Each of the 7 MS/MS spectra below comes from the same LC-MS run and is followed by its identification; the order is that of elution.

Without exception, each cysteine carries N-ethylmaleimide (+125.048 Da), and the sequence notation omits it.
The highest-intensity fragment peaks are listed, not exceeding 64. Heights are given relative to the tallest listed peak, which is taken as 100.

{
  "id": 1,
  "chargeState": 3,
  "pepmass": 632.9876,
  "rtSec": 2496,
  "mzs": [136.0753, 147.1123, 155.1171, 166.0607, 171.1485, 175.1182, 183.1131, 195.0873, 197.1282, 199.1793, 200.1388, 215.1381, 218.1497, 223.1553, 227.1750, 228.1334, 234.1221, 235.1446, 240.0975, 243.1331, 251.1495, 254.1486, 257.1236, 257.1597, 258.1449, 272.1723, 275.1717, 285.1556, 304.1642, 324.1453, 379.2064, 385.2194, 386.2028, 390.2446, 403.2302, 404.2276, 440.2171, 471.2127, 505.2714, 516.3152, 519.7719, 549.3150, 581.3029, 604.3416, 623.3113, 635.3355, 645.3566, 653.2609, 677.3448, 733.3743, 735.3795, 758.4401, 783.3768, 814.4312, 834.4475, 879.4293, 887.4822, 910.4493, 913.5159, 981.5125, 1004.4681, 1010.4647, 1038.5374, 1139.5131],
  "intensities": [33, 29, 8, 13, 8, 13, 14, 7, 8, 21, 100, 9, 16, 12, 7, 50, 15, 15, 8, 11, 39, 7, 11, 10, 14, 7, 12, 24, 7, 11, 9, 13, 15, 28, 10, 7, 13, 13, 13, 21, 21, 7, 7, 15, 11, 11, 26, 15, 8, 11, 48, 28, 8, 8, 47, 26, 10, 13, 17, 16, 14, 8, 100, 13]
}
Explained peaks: 147.1123 -> y1 +K, 275.1717 -> y2 +Q, 403.2302 -> y3 +Q, 516.3152 -> y4 +I, 645.3566 -> y5 +E, 758.4401 -> y6 +L, 887.4822 -> y7 +E, 227.1750 -> b2 +LL, 549.3150 -> b5 +GHQ, 879.4293 -> b8 +QSD, 440.2171 -> b8++, 1010.4647 -> b9 +M, 1139.5131 -> b10 +E, 257.1597 -> y2-H2O, 258.1449 -> y2-NH3, 385.2194 -> y3-H2O, 386.2028 -> y3-NH3, 199.1793 -> a2
Assignment: LLGHQQSDMELEIQQK (near certain)

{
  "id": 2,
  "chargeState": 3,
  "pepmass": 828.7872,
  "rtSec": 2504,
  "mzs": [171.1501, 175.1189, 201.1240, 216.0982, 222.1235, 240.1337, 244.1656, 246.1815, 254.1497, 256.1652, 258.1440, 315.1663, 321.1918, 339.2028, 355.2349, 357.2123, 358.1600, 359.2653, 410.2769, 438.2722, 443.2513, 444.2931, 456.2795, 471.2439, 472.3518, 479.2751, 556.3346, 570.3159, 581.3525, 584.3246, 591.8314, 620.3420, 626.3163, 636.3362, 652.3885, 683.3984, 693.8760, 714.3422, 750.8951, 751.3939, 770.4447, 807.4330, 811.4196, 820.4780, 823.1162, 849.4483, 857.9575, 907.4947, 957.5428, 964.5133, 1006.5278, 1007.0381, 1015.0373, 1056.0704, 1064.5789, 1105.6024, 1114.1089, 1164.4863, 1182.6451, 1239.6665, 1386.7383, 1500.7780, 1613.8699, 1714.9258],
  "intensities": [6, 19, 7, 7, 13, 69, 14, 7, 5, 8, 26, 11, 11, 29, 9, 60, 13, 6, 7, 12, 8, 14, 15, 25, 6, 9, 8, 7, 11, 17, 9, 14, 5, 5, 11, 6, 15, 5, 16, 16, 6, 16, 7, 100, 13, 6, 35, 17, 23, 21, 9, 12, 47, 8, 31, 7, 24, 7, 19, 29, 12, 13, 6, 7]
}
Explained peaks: 175.1189 -> y1 +R, 444.2931 -> y4 +GVL, 581.3525 -> y5 +H, 652.3885 -> y6 +A, 820.4780 -> y8 +PA, 957.5428 -> y9 +H, 479.2751 -> y9++, 1182.6451 -> y11 +PQ, 591.8314 -> y11++, 1239.6665 -> y12 +G, 620.3420 -> y12++, 1386.7383 -> y13 +F, 693.8760 -> y13++, 1500.7780 -> y14 +N, 750.8951 -> y14++, 1613.8699 -> y15 +L, 807.4330 -> y15++, 1714.9258 -> y16 +T, 857.9575 -> y16++, 907.4947 -> y17++ +V, 964.5133 -> y18++ +N, 1015.0373 -> y19++ +T, 1064.5789 -> y20++ +V, 1114.1089 -> y21++ +V, 258.1440 -> b2 +EK, 357.2123 -> b3 +V, 456.2795 -> b4 +V, 770.4447 -> b7 +TNV, 849.4483 -> y16-NH3++, 1006.5278 -> y19-NH3++, 1056.0704 -> y20-NH3++, 1105.6024 -> y21-NH3++, 240.1337 -> b2-H2O, 339.2028 -> b3-H2O, 438.2722 -> b4-H2O, 823.1162 -> precursor-NH3+++, 201.1240 -> int VT, 216.0982 -> int TN, 315.1663 -> int VTN, 751.3939 -> y14++ isotope, 1007.0381 -> y19-NH3++ isotope
Assignment: EKVVTNVTLNFGPQHPAAHGVLR (near certain)

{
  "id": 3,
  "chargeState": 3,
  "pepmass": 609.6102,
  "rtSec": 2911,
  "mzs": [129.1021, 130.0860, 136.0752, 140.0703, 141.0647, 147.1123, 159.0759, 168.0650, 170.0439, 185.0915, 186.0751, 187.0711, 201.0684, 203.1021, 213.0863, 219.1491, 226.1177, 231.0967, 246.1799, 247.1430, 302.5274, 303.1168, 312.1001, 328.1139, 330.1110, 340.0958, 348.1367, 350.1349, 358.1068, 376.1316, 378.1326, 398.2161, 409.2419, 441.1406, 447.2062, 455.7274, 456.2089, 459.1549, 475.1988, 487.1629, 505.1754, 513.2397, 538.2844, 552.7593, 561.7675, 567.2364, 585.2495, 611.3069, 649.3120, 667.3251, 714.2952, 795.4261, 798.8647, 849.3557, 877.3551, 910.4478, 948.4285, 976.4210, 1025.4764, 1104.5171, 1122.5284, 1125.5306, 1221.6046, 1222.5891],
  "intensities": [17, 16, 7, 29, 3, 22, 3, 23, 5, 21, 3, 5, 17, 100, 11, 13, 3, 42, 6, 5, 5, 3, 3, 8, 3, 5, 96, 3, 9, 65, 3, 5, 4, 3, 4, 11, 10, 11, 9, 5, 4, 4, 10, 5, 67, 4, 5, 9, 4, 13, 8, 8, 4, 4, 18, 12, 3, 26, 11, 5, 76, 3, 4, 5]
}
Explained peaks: 147.1123 -> y1 +K, 246.1799 -> y2 +V, 409.2419 -> y3 +Y, 538.2844 -> y4 +E, 667.3251 -> y5 +E, 795.4261 -> y6 +K, 398.2161 -> y6++, 910.4478 -> y7 +D, 455.7274 -> y7++, 1025.4764 -> y8 +D, 513.2397 -> y8++, 1122.5284 -> y9 +P, 561.7675 -> y9++, 1221.6046 -> y10 +V, 611.3069 -> y10++, 798.8647 -> y12++ +CF, 231.0967 -> b2 +TE, 459.1549 -> b3 +C, 129.1021 -> y1-H2O, 130.0860 -> y1-NH3, 649.3120 -> y5-H2O, 1104.5171 -> y9-H2O, 552.7593 -> y9-H2O++, 213.0863 -> b2-H2O, 441.1406 -> b3-H2O, 203.1021 -> a2, 219.1491 -> int FV-CO, 247.1430 -> int FV, 328.1139 -> int PDD, 330.1110 -> int EC-CO, 340.0958 -> int EC-H2O, 348.1367 -> int CF-CO, 358.1068 -> int EC, 376.1316 -> int CF, 456.2089 -> int PDDK, 475.1988 -> int CFV, 487.1629 -> int ECF-H2O, 505.1754 -> int ECF, 585.2495 -> int PDDKE, 714.2952 -> int PDDKEE, 136.0752 -> imm(Y)
Assignment: TECFVPDDKEEYVK (near certain)

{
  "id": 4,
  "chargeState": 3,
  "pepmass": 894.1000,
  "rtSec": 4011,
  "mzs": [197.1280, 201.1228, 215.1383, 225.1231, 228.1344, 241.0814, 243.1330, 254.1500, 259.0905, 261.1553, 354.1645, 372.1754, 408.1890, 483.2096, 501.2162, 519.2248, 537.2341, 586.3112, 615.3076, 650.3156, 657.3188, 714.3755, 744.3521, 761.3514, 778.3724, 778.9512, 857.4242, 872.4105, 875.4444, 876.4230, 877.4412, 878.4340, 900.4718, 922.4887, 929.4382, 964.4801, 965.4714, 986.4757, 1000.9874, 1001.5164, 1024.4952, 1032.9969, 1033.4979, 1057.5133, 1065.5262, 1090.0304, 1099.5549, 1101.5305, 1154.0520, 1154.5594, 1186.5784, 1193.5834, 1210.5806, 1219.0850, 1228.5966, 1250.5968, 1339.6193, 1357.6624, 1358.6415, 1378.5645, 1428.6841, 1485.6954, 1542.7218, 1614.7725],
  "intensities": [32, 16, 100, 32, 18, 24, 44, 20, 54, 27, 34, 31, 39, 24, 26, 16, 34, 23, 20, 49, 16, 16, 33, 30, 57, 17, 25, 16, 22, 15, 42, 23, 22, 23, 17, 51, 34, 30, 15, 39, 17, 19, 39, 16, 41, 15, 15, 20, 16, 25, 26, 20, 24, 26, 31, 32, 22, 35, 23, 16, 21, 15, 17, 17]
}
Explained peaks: 261.1553 -> y2 +NK, 408.1890 -> y3 +M[Oxidation], 537.2341 -> y4 +E, 650.3156 -> y5 +I, 778.3724 -> y6 +Q, 243.1330 -> b2 +EL, 372.1754 -> b3 +E, 501.2162 -> b4 +E, 986.4757 -> b8, 1099.5549 -> b9 +L, 1228.5966 -> b10 +E, 1357.6624 -> b11 +E, 1428.6841 -> b12 +A, 519.2248 -> y4-H2O, 714.3755 -> y6-CH4SO, 761.3514 -> y6-NH3, 225.1231 -> b2-H2O, 354.1645 -> b3-H2O, 483.2096 -> b4-H2O, 1339.6193 -> b11-H2O, 215.1383 -> a2, 201.1228 -> int IS, 241.0814 -> int EE-H2O, 259.0905 -> int EE
Assignment: ELEEISERLEEASGATSAQIEM[Oxidation]NK (very likely)

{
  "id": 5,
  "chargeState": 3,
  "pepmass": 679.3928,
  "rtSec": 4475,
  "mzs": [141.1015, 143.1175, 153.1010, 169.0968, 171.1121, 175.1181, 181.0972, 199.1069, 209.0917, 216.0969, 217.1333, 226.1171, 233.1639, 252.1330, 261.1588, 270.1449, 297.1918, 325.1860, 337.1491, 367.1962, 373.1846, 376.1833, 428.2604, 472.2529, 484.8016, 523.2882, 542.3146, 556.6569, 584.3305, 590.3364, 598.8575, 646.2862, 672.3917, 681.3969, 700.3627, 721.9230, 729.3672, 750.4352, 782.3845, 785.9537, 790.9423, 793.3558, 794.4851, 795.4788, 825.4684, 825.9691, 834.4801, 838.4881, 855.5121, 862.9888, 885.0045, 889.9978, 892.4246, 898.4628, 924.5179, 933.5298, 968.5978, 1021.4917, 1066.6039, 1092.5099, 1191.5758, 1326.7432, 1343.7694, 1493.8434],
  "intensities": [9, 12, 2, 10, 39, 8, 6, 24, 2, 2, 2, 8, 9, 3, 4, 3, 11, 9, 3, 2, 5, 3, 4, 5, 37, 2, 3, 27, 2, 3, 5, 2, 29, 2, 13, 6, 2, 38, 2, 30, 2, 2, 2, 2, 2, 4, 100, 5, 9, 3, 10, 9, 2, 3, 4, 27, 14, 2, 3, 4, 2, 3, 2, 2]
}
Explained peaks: 175.1181 -> y1 +R, 855.5121 -> y7, 428.2604 -> y7++, 968.5978 -> y8 +I, 484.8016 -> y8++, 542.3146 -> y9++ +D, 598.8575 -> y10++ +I, 1343.7694 -> y11 +F, 672.3917 -> y11++, 721.9230 -> y12++ +V, 750.4352 -> y13++ +G, 785.9537 -> y14++ +A, 834.4801 -> y15++ +P, 885.0045 -> y16++ +T, 590.3364 -> y16+++, 933.5298 -> y17++ +P, 171.1121 -> b2 +VA, 838.4881 -> y7-NH3, 1066.6039 -> y9-NH3, 1326.7432 -> y11-NH3, 825.4684 -> y15-H2O++, 825.9691 -> y15-NH3++, 924.5179 -> y17-H2O++, 153.1010 -> b2-H2O, 143.1175 -> a2, 141.1015 -> int AP-CO, 169.0968 -> int AP, 181.0972 -> int PT-H2O, 199.1069 -> int PT, 226.1171 -> int PAG, 233.1639 -> int FI-CO, 252.1330 -> int APT-H2O, 261.1588 -> int FI, 270.1449 -> int APT, 325.1860 -> int PAGV, 367.1962 -> int APTP, 376.1833 -> int FID, 472.2529 -> int PAGVF, 523.2882 -> int PTPAGV, 681.3969 -> int PISNIR
Assignment: VAPTPAGVFIDIPISNIRR (near certain)

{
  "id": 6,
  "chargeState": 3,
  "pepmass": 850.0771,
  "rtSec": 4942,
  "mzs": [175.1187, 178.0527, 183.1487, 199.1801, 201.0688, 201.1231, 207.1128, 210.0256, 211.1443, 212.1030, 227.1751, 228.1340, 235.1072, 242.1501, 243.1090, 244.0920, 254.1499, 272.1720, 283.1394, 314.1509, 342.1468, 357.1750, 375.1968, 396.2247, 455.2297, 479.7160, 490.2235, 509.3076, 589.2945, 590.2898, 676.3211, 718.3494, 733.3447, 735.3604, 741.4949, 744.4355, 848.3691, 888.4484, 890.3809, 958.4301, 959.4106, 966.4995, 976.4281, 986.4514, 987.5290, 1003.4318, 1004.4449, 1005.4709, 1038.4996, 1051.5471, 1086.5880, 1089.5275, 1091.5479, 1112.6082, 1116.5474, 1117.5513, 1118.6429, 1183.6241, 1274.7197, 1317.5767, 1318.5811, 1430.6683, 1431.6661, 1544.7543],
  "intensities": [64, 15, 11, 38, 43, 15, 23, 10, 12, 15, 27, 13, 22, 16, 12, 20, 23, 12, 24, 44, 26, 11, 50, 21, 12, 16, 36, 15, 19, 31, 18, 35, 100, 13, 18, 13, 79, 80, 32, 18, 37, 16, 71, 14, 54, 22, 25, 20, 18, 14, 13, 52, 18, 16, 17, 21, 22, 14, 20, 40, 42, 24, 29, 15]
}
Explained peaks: 175.1187 -> y1 +R, 590.2898 -> y5, 718.3494 -> y6 +Q, 888.4484 -> y8 +GI, 987.5290 -> y9 +V, 1086.5880 -> y10 +V, 227.1751 -> b2 +LL, 199.1801 -> a2
Assignment: LLGDASVSFTENCVVGIQANTER (very likely)

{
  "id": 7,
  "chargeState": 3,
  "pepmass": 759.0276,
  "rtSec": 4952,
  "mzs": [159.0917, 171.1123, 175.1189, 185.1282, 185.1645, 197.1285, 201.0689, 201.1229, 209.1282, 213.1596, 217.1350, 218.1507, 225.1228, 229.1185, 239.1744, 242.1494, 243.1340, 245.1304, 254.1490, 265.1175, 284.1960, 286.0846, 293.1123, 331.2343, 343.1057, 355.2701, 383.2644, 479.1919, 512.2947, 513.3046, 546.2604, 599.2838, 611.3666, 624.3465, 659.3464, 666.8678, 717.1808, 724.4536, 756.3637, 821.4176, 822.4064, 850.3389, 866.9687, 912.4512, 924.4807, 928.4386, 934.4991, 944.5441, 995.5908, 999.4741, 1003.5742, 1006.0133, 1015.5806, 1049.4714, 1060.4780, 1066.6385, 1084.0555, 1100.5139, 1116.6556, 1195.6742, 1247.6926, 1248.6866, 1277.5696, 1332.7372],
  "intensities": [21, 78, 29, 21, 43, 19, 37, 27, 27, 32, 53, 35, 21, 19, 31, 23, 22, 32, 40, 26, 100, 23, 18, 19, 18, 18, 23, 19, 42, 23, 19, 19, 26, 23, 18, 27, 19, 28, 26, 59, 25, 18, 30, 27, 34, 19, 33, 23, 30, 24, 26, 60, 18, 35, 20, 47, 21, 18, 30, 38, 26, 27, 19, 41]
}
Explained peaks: 218.1507 -> y2 +AK, 331.2343 -> y3 +I, 1049.4714 -> y8, 821.4176 -> b6, 934.4991 -> b7 +I, 201.1229 -> y2-NH3, 1277.5696 -> y10-CH4SO, 159.0917 -> imm(W)
Assignment: TKYWELIYEDCM[Oxidation]DLIAK (very likely)

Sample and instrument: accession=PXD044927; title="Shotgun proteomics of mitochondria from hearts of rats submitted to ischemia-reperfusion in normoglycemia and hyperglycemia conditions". Organism(s): Rattus norvegicus. Experimental condition: material: cardiac mitochondria; treatment: ex vivo ischemia-reperfusion; medium: hyperglycemic Krebs-Henseleit buffer. Digestion: trypsin. Analysis was carried out on Q Exactive HF.